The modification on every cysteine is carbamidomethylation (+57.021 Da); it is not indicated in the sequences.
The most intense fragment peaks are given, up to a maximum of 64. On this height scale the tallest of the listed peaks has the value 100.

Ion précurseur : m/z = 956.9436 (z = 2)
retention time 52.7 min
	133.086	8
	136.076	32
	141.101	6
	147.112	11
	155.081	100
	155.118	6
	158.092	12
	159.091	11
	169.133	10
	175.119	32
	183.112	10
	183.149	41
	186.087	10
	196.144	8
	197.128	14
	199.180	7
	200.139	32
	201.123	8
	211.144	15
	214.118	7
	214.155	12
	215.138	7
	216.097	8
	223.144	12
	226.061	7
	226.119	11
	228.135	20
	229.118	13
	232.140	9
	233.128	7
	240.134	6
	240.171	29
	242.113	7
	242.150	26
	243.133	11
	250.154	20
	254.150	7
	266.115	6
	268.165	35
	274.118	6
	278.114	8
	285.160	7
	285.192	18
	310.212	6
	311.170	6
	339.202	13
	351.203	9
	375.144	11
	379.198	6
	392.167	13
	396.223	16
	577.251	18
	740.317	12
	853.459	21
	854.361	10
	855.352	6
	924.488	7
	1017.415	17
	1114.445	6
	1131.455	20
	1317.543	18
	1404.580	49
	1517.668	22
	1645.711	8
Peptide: GPIQISWNYNYGQCGR (confidence 99%)
PTMs: only the fixed ones
Monoisotopic mass: 1911.8686 Da
Explained intensity: 68%
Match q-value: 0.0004
Observed mass: 1911.873 Da
Order not fixed by the main ion series: G1-P2, G12-Q13
Assigned peaks: Y immonium 136.076 | b2 155.081 | y1-NH3 158.092 | W immonium 159.091 | y1 175.119 | int IS-H2O 183.112 | int PI-CO 183.149 | int GQ 186.087 | int IS 201.123 | int PI 211.144 | int IQ-CO 214.155 | y2 232.140 | a3 240.171 | int IQ 242.150 | b3-H2O 250.154 | b3 268.165 | int SW 274.118 | int NY 278.114 | int PIQ 339.202 | y3-NH3 375.144 | b4-NH3 379.198 | y3 392.167 | b4 396.223 | y5 577.251 | y6 740.317 | y7 854.361 | y8 1017.415 | y9-NH3 1114.445 | y9 1131.455 | y10 1317.543 | y11 1404.580 | y12 1517.668 | y13 1645.711

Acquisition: Digestion of the proteins employed trypsin. Method used for fragmentation: HCD.